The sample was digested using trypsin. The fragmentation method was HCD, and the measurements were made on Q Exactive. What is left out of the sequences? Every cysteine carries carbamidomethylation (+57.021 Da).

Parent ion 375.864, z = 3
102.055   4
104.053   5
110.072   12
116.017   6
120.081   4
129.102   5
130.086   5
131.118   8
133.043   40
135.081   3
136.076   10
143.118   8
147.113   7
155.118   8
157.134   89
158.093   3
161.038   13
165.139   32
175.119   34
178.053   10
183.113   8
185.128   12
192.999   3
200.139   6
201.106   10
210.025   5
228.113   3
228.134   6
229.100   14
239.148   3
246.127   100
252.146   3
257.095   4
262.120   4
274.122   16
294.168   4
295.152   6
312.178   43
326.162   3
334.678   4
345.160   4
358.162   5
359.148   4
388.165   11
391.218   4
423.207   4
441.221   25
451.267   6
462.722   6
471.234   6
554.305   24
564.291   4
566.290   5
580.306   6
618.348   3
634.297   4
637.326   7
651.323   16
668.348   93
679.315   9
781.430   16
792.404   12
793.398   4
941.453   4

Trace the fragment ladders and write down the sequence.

The precursor's neutral mass is 1124.570 Da, given m/z 375.864 and charge 3+.

The y series goes from the C-terminus, and its starting value is water plus a proton (19.018):
y1 175.119: +156.101 = R
y2 312.178: +137.059 = H
y3 441.221: +129.043 = E
y4 554.305: +113.084 = L/I
y5 668.348: +114.043 = N
y6 781.430: +113.082 = L/I
Taking the last y ion from MH+ leaves 344.15 = a stretch of undetermined residues

The b ladder begins at 1.007 (a proton) and is read from the N-terminus:
b2 185.128: +184.121 = possibly A + L/I
b3 345.160: +160.032 = C(+57.02)

The steps fix <gap 184.121>CLNLEHR, where a mass stands for residues that they leave open. Mass does not tell L from I, so L stands for either.

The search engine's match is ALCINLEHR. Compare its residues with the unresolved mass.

AL accounts for the 184.121 gap (calc. 184.121).
Peptide mass: 1124.576 Da (calculated).

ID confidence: 0.90
What each peak is: 102.055 [immonium E], 110.072 [immonium H], 133.043 [immonium C(cam)], 157.134 [a2], 158.093 [y1-17], 175.119 [y1], 185.128 [b2], 200.139 [internal IN-28], 228.134 [internal IN], 246.127 [internal LC-28], 274.122 [internal LC], 294.168 [y2-18], 295.152 [y2-17], 312.178 [y2], 326.162 [y5-17^2], 334.678 [y5^2], 345.160 [b3], 388.165 [internal CIN], 391.218 [y6^2], 423.207 [y3-18], 441.221 [y3], 462.722 [y7-17^2], 471.234 [y7^2], 554.305 [y4], 651.323 [y5-17], 668.348 [y5], 781.430 [y6]